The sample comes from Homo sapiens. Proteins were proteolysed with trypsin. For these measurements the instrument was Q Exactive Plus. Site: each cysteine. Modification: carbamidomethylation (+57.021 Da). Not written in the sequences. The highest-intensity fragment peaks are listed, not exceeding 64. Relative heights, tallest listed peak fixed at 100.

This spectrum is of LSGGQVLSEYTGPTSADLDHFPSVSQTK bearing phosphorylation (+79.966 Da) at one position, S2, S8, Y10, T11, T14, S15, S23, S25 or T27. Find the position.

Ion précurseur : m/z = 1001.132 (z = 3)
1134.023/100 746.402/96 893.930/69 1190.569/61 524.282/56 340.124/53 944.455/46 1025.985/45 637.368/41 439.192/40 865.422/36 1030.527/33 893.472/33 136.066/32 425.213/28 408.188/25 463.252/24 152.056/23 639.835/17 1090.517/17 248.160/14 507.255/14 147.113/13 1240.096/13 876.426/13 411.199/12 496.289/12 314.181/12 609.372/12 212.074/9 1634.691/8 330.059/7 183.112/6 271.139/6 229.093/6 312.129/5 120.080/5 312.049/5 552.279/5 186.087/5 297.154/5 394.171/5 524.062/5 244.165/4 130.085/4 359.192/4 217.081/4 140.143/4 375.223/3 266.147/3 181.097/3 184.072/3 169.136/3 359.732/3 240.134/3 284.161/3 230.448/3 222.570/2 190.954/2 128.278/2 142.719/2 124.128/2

The peptide is LS(ph)GGQVLSEYTGPTSADLDHFPSVSQTK; the site is S2. The evidence from y21²⁺ at 1134.023, y22²⁺ at 1190.569 and y23²⁺ at 1240.096 fits S2 and not S8. With the modification on S2 there is a fit to y19²⁺ at 1025.985, y21²⁺ at 1134.023 and y22²⁺ at 1190.569; with it on Y10 there is not. Ion(s) y18²⁺ at 944.455, y21²⁺ at 1134.023 and y22²⁺ at 1190.569: match for S2, no match for T11.

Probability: 0.99
Fragment annotation: 120.080: imm. F | 130.085: y1-NH3 | 147.113: y1 | 183.112: b2-H3PO4 | 186.087: internal-GQ | 217.081: internal-SE | 240.134: b3-H3PO4 | 248.160: y2 | 266.147: internal-PSV-H2O | 284.161: internal-PSV | 297.154: b4-H3PO4 | 359.192: y3-NH3 | 425.213: b5-H3PO4 | 463.252: y4 | 507.255: y9-NH3²⁺ | 524.282: b6-H3PO4 | 637.368: b7-H3PO4 | 746.402: y7 | 865.422: y16²⁺ | 893.472: y8 | 893.930: y17²⁺ | 944.455: y18²⁺ | 1025.985: y19²⁺ | 1030.527: y9 | 1090.517: y20²⁺ | 1134.023: y21²⁺ | 1190.569: y22²⁺ | 1240.096: y23²⁺